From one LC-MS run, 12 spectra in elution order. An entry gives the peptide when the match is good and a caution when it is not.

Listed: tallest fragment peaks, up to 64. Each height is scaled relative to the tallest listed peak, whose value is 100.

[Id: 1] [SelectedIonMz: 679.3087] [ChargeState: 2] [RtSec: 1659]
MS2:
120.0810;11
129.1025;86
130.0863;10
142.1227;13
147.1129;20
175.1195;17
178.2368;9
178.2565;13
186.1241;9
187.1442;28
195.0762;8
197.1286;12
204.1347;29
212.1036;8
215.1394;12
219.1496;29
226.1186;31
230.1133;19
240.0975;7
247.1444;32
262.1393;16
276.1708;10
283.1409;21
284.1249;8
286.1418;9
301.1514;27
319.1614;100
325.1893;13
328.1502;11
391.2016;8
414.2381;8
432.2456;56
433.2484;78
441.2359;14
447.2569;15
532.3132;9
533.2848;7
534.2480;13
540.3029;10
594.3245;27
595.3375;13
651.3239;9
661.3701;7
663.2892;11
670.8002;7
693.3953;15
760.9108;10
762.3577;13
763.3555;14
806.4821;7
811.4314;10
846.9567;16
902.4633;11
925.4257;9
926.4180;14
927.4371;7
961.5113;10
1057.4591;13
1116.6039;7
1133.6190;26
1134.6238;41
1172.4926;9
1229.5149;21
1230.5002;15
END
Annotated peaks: 175.1195 -> y1+ +R | 534.2480 -> y5+ | 663.2892 -> y6+ +E | 762.3577 -> y7+ +V | 925.4257 -> y8+ +Y | 186.1241 -> b2+ +KG | 301.1514 -> b3+ +D | 283.1409 -> b3-H2O+ | 284.1249 -> b3-NH3+ | 763.3555 -> y7+ isotope
Possible identities: {"KGDMYVEMGGNR at M+1": "90%"}

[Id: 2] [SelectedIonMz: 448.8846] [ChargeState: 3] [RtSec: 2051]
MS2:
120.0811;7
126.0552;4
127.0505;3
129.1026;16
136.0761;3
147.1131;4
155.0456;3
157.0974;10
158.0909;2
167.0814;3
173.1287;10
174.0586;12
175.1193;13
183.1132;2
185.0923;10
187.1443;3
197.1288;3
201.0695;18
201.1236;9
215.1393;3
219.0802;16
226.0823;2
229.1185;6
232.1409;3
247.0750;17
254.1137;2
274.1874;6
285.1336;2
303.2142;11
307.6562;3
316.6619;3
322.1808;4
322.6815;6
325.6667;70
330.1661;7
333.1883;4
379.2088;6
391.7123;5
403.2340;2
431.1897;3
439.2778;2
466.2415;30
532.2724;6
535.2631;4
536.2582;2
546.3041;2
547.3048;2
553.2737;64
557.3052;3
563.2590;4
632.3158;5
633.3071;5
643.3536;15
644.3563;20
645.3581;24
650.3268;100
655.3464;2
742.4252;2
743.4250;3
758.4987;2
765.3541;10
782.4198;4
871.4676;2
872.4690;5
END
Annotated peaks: 175.1193 -> y1+ +R | 274.1874 -> y2+ +V | 403.2340 -> y3+ +E | 532.2724 -> y4+ +E | 645.3581 -> y5+ +L | 782.4198 -> y6+ +H | 391.7123 -> y6++ | 158.0909 -> y1-NH3+ | 155.0456 -> b2-NH3+ | 120.0811 -> immonium F
Possible identities: {"GNENFHLEEVR at M+1": "90%"}

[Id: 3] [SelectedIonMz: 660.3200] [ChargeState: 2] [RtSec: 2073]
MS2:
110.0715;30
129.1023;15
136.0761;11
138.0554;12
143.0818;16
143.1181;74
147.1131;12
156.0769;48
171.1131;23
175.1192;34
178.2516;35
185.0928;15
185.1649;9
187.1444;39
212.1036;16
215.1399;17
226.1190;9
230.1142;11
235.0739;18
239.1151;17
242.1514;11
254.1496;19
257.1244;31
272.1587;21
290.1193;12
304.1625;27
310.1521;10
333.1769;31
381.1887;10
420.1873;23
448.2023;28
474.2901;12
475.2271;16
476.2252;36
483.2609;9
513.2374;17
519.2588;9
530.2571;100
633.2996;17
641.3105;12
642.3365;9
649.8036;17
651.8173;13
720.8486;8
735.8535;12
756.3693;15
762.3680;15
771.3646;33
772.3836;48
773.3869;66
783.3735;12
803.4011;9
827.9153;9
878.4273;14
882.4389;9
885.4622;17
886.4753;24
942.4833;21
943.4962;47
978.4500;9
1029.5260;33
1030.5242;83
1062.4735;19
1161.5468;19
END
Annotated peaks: 175.1192 -> y1+ +R | 304.1625 -> y2+ +E | 530.2571 -> y4+ +PE | 772.3836 -> y6+ +LE | 885.4622 -> y7+ +L | 942.4833 -> y8+ +G | 1029.5260 -> y9+ +S | 143.0818 -> b2+ +AA | 290.1193 -> b3+ +M[Oxidation] | 513.2374 -> y4-NH3+ | 226.1190 -> b3-CH4SO+ | 483.2609 -> b6-CH4SO+ | 642.3365 -> b7-H2O+ | 771.3646 -> b8-H2O+ | 773.3869 -> y6+ isotope | 1030.5242 -> y9+ isotope
Possible identities: {"AAM[Oxidation]SGLLEPEER at M+1": "99%"}

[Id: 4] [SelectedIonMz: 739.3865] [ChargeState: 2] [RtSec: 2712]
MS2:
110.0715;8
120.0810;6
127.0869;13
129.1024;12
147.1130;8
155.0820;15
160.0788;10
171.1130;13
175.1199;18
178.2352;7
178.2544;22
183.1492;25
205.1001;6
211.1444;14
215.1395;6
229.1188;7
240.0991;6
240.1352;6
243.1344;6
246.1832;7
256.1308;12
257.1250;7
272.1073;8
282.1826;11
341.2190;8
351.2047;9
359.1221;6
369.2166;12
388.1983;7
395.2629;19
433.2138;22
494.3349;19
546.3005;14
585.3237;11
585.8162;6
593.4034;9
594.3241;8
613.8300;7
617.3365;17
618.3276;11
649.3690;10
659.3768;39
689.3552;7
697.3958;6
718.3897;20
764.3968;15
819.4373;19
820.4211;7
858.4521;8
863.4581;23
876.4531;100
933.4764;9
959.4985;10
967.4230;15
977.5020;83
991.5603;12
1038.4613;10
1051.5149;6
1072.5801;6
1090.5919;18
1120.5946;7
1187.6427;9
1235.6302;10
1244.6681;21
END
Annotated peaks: 175.1199 -> y1+ +R | 649.3690 -> y5+ | 764.3968 -> y6+ +D | 863.4581 -> y7+ +V | 991.5603 -> y8+ +K | 1120.5946 -> y9+ +E | 1235.6302 -> y10+ +D | 689.3552 -> y12++ +AA | 171.1130 -> b2+ +VA | 120.0810 -> immonium F
Possible identities: {"VAADEKVDVEFVR at M+1": "90%"}

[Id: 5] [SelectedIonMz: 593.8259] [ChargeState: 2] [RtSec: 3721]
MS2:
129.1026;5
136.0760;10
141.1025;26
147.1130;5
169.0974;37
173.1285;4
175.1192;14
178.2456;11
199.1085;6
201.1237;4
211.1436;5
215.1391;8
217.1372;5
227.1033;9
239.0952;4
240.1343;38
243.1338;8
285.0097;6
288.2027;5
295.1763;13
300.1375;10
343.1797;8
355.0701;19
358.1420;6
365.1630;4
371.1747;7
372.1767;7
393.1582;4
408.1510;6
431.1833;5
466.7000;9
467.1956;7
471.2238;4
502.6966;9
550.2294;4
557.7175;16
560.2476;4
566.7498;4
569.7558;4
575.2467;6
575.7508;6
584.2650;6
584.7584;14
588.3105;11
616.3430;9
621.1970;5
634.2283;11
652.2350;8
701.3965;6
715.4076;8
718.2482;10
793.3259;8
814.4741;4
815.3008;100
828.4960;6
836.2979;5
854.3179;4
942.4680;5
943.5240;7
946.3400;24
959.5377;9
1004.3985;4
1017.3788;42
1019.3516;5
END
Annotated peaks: 175.1192 -> y1+ +R | 288.2027 -> y2+ +L | 588.3105 -> y5+ +GQD | 701.3965 -> y6+ +L | 814.4741 -> y7+ +L | 943.5240 -> y8+ +E | 243.1338 -> b2+ +IE | 372.1767 -> b3+ +E | 215.1391 -> a2+
Possible identities: {"IEELLGQDLR at M+1": "80%"}

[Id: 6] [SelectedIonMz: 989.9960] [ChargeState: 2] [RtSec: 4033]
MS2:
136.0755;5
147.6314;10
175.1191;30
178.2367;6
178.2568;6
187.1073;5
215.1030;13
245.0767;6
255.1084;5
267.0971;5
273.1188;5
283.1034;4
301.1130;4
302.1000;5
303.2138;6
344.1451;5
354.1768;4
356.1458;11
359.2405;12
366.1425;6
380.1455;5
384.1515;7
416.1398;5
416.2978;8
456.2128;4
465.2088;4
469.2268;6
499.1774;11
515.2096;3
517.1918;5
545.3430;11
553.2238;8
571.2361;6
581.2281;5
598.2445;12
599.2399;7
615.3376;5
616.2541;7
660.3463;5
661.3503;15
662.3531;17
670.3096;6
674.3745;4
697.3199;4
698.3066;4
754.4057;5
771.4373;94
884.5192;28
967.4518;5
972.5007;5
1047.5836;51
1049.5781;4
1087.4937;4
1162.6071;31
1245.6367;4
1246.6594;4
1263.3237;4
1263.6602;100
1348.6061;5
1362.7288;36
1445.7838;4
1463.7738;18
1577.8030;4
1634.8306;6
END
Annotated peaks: 175.1191 -> y1+ +R | 303.2138 -> y2+ +K | 416.2978 -> y3+ +I | 545.3430 -> y4+ +E | 674.3745 -> y5+ +E | 771.4373 -> y6+ +P | 884.5192 -> y7+ +L | 1047.5836 -> y8+ +Y | 1162.6071 -> y9+ +D | 1263.6602 -> y10+ +T | 1362.7288 -> y11+ +V | 1463.7738 -> y12+ +T | 1577.8030 -> y13+ +N | 1634.8306 -> y14+ +G | 215.1030 -> b2+ +VD | 344.1451 -> b3+ +E | 515.2096 -> b5+ +GN | 616.2541 -> b6+ +T | 754.4057 -> y6-NH3+ | 1245.6367 -> y10-H2O+ | 598.2445 -> b6-H2O+ | 697.3199 -> b7-H2O+ | 698.3066 -> b7-NH3+ | 187.1073 -> a2+ | 245.0767 -> int(DE) | 255.1084 -> int(GNT-H2O) | 273.1188 -> int(GNT) | 283.1034 -> int(EGN-H2O) | 301.1130 -> int(EGN) | 302.1000 -> int(DEG) | 356.1458 -> int(PEE) | 380.1455 -> int(TDY) | 416.1398 -> int(DEGN) | 469.2268 -> int(LPEE) | 136.0755 -> immonium Y
Possible identities: {"VDEGNTVTDYLPEEIKR at M+1": "99%"}

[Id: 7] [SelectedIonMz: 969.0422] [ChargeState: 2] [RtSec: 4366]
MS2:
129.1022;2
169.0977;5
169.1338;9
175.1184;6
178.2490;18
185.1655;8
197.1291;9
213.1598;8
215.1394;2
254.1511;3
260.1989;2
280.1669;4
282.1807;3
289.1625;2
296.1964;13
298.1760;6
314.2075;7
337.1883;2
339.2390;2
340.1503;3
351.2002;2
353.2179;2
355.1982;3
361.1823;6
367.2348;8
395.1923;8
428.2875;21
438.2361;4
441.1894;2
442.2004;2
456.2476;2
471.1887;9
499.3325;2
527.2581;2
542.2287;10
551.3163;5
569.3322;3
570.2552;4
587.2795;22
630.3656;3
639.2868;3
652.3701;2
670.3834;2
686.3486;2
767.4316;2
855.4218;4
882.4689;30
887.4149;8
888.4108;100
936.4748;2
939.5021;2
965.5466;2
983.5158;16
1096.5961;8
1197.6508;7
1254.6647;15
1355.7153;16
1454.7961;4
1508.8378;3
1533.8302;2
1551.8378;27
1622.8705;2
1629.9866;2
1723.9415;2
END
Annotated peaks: 175.1184 -> y1+ +R | 361.1823 -> y3+ +GE | 587.2795 -> y5+ +PE | 686.3486 -> y6+ +V | 882.4689 -> y8+ +PV | 983.5158 -> y9+ +T | 1096.5961 -> y10+ +L | 1197.6508 -> y11+ +T | 1254.6647 -> y12+ +G | 1355.7153 -> y13+ +T | 1454.7961 -> y14+ +V | 1551.8378 -> y15+ +P | 1622.8705 -> y16+ +A | 1723.9415 -> y17+ +T | 213.1598 -> b2+ +VL | 314.2075 -> b3+ +T | 570.2552 -> y5-NH3+ | 1533.8302 -> y15-H2O+ | 296.1964 -> b3-H2O+ | 367.2348 -> b4-H2O+ | 185.1655 -> a2+ | 169.0977 -> int(AP) | 169.1338 -> int(PV-CO) | 197.1291 -> int(PV) | 215.1394 -> int(LT) | 280.1669 -> int(PVT-H2O) | 298.1760 -> int(PVT) | 355.1982 -> int(PVTG) | 456.2476 -> int(PVTGT) | 569.3322 -> int(PVTGTL)
Possible identities: {"VLTAPVTGTLTPVVPEGER at M+1": "99%"}

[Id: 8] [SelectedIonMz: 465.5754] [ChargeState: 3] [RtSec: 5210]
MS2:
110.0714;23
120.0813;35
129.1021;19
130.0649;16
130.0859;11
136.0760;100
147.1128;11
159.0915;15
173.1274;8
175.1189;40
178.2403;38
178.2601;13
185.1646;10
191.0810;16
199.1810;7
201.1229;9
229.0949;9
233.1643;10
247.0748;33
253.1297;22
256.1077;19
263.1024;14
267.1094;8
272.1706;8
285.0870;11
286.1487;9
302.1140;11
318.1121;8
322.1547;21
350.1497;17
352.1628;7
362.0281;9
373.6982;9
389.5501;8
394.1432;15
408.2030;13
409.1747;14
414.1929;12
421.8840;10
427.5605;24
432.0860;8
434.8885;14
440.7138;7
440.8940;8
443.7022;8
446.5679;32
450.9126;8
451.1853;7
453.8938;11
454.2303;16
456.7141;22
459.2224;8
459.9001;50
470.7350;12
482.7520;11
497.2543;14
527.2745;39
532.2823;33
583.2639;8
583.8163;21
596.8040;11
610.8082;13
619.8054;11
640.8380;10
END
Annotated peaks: 175.1189 -> y1+ +R | 414.1929 -> y7++ | 470.7350 -> y8++ +I | 527.2745 -> y9++ +I | 583.8163 -> y10++ +L | 389.5501 -> y10+++ | 640.8380 -> y11++ +N | 427.5605 -> y11+++ | 446.5679 -> y12+++ +G | 229.0949 -> b3+ +GGN | 459.9001 -> prec-NH3+++ | 120.0813 -> immonium F
Possible identities: {"GGNLIIPAFAVER + a calcium ion in place of two protons (+37.947 Da) (site open)": "90%"}

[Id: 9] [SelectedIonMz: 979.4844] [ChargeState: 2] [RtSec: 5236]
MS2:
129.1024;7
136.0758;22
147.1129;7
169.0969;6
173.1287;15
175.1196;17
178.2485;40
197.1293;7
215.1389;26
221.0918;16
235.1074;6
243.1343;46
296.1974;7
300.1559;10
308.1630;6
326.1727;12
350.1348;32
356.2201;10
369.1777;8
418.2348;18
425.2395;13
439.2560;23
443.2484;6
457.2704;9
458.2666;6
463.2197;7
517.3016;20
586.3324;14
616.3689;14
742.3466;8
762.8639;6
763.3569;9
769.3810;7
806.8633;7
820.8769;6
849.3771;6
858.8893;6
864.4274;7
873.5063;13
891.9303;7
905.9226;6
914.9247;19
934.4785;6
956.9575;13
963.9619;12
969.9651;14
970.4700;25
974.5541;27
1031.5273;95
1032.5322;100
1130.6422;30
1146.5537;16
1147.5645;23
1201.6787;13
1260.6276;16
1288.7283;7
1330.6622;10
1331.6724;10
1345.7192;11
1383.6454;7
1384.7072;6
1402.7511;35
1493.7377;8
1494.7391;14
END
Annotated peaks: 175.1196 -> y1+ +R | 586.3324 -> y6+ | 934.4785 -> y9+ +ANY | 1031.5273 -> y10+ +P | 1146.5537 -> y11+ +D | 1330.6622 -> y13+ +AL | 1493.7377 -> y14+ +Y | 221.0918 -> b2+ +YG | 350.1348 -> b3+ +E | 463.2197 -> b4+ +I | 969.9651 -> prec-NH3++ | 300.1559 -> int(GEI) | 326.1727 -> int(LDP) | 136.0758 -> immonium Y | 970.4700 -> prec-NH3++ isotope | 1032.5322 -> y10+ isotope | 1147.5645 -> y11+ isotope | 1331.6724 -> y13+ isotope | 1494.7391 -> y14+ isotope
Possible identities: {"YGEIYALDPANYPASGVR at M+2": "99%"}

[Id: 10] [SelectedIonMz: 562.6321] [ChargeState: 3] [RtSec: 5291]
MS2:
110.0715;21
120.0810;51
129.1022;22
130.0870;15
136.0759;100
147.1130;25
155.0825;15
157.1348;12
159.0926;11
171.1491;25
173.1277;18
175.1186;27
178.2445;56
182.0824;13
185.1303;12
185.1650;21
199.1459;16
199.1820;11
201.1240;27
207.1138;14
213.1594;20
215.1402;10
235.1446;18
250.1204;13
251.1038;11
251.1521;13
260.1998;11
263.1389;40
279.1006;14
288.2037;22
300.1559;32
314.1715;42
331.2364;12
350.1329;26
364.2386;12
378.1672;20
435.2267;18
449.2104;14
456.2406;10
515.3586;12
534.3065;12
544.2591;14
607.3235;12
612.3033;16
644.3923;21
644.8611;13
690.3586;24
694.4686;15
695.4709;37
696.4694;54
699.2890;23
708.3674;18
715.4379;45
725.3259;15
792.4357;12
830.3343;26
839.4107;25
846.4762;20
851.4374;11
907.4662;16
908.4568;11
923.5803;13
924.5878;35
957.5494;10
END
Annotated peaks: 147.1130 -> y1+ +K | 260.1998 -> y2+ +I | 331.2364 -> y3+ +A | 515.3586 -> y5+ +LA | 644.3923 -> y6+ +E | 715.4379 -> y7+ +A | 846.4762 -> y8+ +M | 251.1521 -> b2+ +LH | 364.2386 -> b3+ +I | 607.3235 -> b5+ +NE | 708.3674 -> b6+ +T | 839.4107 -> b7+ +M | 129.1022 -> y1-H2O+ | 130.0870 -> y1-NH3+ | 690.3586 -> b6-H2O+ | 314.1715 -> int(AEL) | 110.0715 -> immonium H
Possible identities: {"LHINETMMAELAAIK at M+1": "99%"}

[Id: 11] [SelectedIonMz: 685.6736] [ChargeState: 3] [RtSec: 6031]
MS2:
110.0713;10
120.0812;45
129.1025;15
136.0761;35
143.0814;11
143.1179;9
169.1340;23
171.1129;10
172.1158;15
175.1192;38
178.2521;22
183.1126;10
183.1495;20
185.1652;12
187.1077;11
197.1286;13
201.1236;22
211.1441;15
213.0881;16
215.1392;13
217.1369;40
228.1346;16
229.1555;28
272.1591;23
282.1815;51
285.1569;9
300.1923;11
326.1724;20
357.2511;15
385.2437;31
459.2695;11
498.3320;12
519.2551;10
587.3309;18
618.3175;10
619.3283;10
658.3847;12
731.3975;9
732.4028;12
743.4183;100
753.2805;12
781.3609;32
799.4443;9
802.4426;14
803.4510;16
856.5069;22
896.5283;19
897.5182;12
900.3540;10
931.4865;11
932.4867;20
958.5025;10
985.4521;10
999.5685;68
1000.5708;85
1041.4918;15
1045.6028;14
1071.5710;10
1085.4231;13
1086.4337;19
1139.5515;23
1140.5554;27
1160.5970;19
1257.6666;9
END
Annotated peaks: 175.1192 -> y1+ +R | 459.2695 -> y4+ +VQG | 587.3309 -> y5+ +Q | 743.4183 -> y7+ +GV | 856.5069 -> y8+ +I | 753.2805 -> b6+ | 900.3540 -> b7+ +F | 1085.4231 -> b9+ +AN | 285.1569 -> int(GVQ) | 120.0812 -> immonium F | 136.0761 -> immonium Y | 1086.4337 -> b9+ isotope
Possible identities: {"SPEM[Oxidation]EYFANLIGVQVQGR at M+1": "90%"}

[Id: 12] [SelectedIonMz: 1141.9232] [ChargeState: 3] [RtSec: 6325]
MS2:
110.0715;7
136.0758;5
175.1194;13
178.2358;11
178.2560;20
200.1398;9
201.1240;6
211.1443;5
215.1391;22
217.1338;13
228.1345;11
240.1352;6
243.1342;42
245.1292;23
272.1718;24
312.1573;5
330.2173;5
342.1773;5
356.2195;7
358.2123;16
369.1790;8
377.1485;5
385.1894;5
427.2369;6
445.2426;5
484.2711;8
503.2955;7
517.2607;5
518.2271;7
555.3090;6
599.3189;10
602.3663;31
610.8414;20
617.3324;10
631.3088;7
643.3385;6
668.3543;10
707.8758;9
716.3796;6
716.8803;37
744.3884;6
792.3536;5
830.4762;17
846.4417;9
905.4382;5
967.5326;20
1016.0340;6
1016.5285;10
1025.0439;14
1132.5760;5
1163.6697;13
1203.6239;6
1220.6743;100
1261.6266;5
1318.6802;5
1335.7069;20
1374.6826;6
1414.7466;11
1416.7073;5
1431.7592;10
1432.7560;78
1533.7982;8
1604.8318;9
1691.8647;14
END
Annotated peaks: 175.1194 -> y1+ +R | 503.2955 -> y4+ +NLT | 602.3663 -> y5+ +V | 830.4762 -> y7+ +LD | 967.5326 -> y8+ +H | 484.2711 -> y8++ | 1163.6697 -> y10+ +PV | 1220.6743 -> y11+ +G | 610.8414 -> y11++ | 1335.7069 -> y12+ +N[Deamidated] | 668.3543 -> y12++ | 1432.7560 -> y13+ +P | 716.8803 -> y13++ | 1533.7982 -> y14+ +T | 1604.8318 -> y15+ +A | 1691.8647 -> y16+ +S | 846.4417 -> y16++ | 1025.0439 -> y19++ +PFI | 243.1342 -> b2+ +IE | 356.2195 -> b3+ +L | 631.3088 -> b6+ +SGM | 1261.6266 -> b12+ | 1374.6826 -> b13+ +L | 1318.6802 -> y12-NH3+ | 1414.7466 -> y13-H2O+ | 707.8758 -> y13-H2O++ | 1016.0340 -> y19-H2O++ | 1016.5285 -> y19-NH3++ | 215.1391 -> a2+ | 200.1398 -> int(NI-CO) | 201.1240 -> int(LS) | 211.1443 -> int(LP) | 217.1338 -> int(PF-CO) | 228.1345 -> int(NI) | 245.1292 -> int(PF) | 342.1773 -> int(NIN) | 358.2123 -> int(LPF) | 369.1790 -> int(N[Deamidated]GPV) | 377.1485 -> int(SGMT) | 445.2426 -> int(PFIS) | 617.3324 -> int(PFISAT) | 110.0715 -> immonium H
Possible identities: {"IELSGMTSTNINLPFISATPN[Deamidated]GPVHLDVNLTR at M+1": "90%"}

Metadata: In terms of species, the sample is from Moorella thermoacetica ATCC 39073. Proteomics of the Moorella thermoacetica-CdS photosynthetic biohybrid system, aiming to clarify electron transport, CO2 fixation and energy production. Sample conditions: strain: ATCC 39073. The protease used was trypsin. The fragmentation method was HCD, and the measurements were made on Orbitrap Fusion Lumos.